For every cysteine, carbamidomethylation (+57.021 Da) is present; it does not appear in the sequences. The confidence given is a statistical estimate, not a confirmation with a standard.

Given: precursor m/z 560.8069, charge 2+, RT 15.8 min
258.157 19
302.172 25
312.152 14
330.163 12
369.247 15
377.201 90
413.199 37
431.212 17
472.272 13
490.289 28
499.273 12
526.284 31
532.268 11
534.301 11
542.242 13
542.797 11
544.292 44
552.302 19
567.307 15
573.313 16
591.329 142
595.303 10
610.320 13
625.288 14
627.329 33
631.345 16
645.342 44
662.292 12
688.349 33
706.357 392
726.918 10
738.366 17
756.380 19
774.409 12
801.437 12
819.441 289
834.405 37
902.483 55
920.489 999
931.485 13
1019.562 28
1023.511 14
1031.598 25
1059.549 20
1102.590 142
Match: TVTLDTLTEK
Match confidence: 99%
Could also be: nothing close
Matched intensity: 76%
Bonds covered: 7 of 9
Neutral mass: 1119.599 Da
Fragment assignments: 302.172 is b3; 312.152 is internal TLD-H2O; 330.163 is internal TLD; 377.201 is y3; 431.212 is internal TLDT; 472.272 is y4-H2O; 490.289 is y4; 552.302 is prec-NH3++; 573.313 is y5-H2O; 591.329 is y5; 688.349 is y6-H2O; 706.357 is y6; 801.437 is y7-H2O; 819.441 is y7; 902.483 is y8-H2O; 920.489 is y8; 1019.562 is y9

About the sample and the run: Protease for the digest: trypsin. What were the spectra measured on? timsTOF Pro.